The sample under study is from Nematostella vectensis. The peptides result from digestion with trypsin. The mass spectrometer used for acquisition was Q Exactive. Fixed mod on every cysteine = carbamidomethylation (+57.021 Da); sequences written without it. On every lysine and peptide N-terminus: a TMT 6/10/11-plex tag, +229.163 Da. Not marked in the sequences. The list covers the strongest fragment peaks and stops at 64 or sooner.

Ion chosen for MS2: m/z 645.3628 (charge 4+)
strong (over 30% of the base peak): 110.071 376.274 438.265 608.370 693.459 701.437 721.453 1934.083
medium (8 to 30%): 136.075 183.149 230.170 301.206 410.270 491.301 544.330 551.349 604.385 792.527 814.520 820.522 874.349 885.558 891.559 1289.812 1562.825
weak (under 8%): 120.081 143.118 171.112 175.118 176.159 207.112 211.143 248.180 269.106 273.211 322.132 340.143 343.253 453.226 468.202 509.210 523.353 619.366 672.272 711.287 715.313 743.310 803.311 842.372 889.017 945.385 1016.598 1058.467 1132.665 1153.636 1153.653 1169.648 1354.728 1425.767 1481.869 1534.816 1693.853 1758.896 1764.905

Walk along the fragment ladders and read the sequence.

The precursor has m/z 645.3628 and charge 4+, which gives a neutral mass of 2577.422 Da.

We read the y series from the C-terminus, starting from water plus a proton (19.018):
y1 376.274: +357.256 = K(+229.16)
y2 491.301: +115.027 = D
y3 604.385: +113.084 = L/I
y4 701.437: +97.052 = P
y5 814.520: +113.083 = L/I
y6 885.558: +71.038 = A
y7 1016.598: +131.040 = M
y8 1153.653: +137.055 = H
y ion 1758.896: +605.243 = a gap of unknown composition
From the last y ion to the whole peptide (MH+): 819.53 = a gap of unknown composition

With a proton (1.007) as the starting point, the b ladder from the N-terminus reads:
b1 301.206: +300.199 = A with the terminal +229.16
b2 438.265: +137.059 = H
b3 551.349: +113.084 = L/I
b4 608.370: +57.021 = G
b5 721.453: +113.083 = L/I
b6 820.522: +99.069 = V
b7 891.559: +71.037 = A
b9 1169.648: +278.089 = a mass that would fit D + Y, or F + M, or M + M(+15.99)
b11 1354.728: +185.080 = a mass that would fit A + N, or G + Q
b12 1425.767: +71.039 = A
b13 1562.825: +137.058 = H
b14 1693.853: +131.028 = M
b15 1764.905: +71.052 = A

From these steps alone: AHLGLVA[278.089][185.080]AHMALPLDK. Read L as L or I.

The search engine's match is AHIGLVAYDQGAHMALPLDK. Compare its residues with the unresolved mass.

- YD: calculated 278.090, observed 278.089
- QG: calculated 185.080, observed 185.080
The whole peptide comes to 2577.414 Da, against 2577.422 measured.

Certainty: 99%
Annotation: 376.274 (y1+), 491.301 (y2+), 604.385 (y3+), 701.437 (y4+), 814.520 (y5+), 885.558 (y6+), 1016.598 (y7+), 1153.653 (y8+), 1758.896 (y14+), 301.206 (b1+), 438.265 (b2+), 551.349 (b3+), 608.370 (b4+), 721.453 (b5+), 820.522 (b6+), 891.559 (b7+), 1169.648 (b9+), 1354.728 (b11+), 1425.767 (b12+), 1562.825 (b13+), 1693.853 (b14+), 1764.905 (b15+), 273.211 (a1+), 410.270 (a2+), 523.353 (a3+), 693.459 (a5+), 792.527 (a6+), 143.118 (internal-IG-CO), 171.112 (internal-IG), 183.149 (internal-LP-CO), 211.143 (internal-LP), 269.106 (internal-HM), 340.143 (internal-AHM), 453.226 (internal-HMAL), 110.071 (imm(H)), 136.075 (imm(Y)), 230.170 (whole tag)